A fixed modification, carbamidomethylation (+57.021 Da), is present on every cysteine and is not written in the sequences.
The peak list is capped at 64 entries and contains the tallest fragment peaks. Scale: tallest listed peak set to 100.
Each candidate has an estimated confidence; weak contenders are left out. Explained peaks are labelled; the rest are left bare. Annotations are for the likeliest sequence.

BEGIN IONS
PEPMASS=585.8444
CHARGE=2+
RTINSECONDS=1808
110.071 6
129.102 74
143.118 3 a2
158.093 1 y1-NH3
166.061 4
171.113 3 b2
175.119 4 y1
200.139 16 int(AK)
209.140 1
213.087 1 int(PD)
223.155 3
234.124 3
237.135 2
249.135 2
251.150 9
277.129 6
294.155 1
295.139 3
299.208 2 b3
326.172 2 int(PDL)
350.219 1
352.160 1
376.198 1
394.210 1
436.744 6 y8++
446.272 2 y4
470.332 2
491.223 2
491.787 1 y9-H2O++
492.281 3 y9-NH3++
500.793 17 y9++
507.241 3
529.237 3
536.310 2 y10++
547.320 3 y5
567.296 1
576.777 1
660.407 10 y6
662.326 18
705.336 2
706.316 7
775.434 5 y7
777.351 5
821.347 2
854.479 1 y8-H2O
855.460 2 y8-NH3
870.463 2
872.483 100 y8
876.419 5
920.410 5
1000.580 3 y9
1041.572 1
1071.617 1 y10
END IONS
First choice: VAKPDLTSALR
Probability: 99%
Next best: n/a
Chemical formula: C51H91N15O16 | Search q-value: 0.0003 | Observed mass: 1169.674 Da

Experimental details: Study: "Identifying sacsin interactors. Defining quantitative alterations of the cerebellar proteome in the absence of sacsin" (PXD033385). The study covers Homo sapiens and Mus musculus. Experimental condition: strain: C57BL/6; material: cerebellum; genotype: Sacs knockout; extract: whole tissue lysate (8 M urea); method: Orbitrap Exploris 480. Proteins were subjected to digestion with trypsin. For these spectra the fragmentation method was HCD.